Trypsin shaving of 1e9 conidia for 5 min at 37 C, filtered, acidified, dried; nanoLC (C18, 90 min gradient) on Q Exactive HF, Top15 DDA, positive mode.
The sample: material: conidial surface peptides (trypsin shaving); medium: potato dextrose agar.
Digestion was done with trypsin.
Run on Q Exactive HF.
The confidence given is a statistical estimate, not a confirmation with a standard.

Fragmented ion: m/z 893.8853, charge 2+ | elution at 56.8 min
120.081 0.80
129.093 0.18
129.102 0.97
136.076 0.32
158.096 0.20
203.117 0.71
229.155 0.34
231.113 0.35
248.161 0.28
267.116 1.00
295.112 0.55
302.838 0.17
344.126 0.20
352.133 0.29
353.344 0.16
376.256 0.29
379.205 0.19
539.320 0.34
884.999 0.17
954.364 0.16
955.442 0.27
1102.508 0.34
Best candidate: M[Oxidation]FGEGFFGDDEYKTK [99%]
PTMs: oxidation on M1
Formula: C81H111N17O27S
Calculated monoisotopic mass: 1785.7556 Da
Precursor mass error: +0.2 ppm
Matched intensity: 70%
Observed mass: 1785.756 Da
Residues the ladder does not order: M1-F2, E4-F6, G8-E11, T14-K15
Peak assignments: y2 at 248.161, y3 at 376.256, y4 at 539.320, y8 at 955.442, y9 at 1102.508, b2 at 295.112, b3 at 352.133, y1-H2O at 129.102, b2-CH4SO at 231.113, a2 at 267.116, imm. F at 120.081, imm. Y at 136.076